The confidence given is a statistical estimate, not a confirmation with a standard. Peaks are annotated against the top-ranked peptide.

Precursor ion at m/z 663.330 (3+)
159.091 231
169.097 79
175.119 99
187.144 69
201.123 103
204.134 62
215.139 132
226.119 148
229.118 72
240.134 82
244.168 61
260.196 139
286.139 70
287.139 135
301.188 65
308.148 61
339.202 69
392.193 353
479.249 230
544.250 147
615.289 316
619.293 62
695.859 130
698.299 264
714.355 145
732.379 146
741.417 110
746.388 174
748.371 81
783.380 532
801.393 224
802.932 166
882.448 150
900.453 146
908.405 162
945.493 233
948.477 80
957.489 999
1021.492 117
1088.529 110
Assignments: [(260.196, "y2"), (619.293, "y5"), (732.379, "y6"), (957.489, "y8"), (479.249, "y8²⁺"), (1088.529, "y9"), (544.250, "b5"), (615.289, "b6"), (308.148, "b6²⁺"), (714.355, "b7"), (801.393, "b8"), (900.453, "b9"), (783.380, "b8-H2O"), (392.193, "b8-H2O²⁺"), (882.448, "b9-H2O"), (201.123, "internal-ID-CO"), (226.119, "internal-PQ"), (229.118, "internal-ID"), (339.202, "internal-PQI"), (698.299, "internal-PQIDED")]
Peptide: HTSFAAVSVMPQIDEDIK [almost certain]
Modifications: none
Matched intensity: 65%
Bond coverage: 9 of 17
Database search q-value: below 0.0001
Protein: Peptide chain release factor 2 (prfB, O67695)
Protein's organism: Aquifex aeolicus
Neutral mass: 1986.968 Da
Order not fixed by the main ion series: H1-A5, P11-Q12, D14-D16, I17-K18

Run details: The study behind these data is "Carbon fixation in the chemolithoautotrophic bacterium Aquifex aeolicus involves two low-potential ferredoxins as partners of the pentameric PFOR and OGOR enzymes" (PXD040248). The sample was sourced from Aquifex aeolicus. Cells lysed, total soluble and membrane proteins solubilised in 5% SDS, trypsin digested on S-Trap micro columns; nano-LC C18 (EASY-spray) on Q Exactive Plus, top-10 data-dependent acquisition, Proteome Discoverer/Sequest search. Protein digestion was performed with trypsin. Fragmentation: HCD.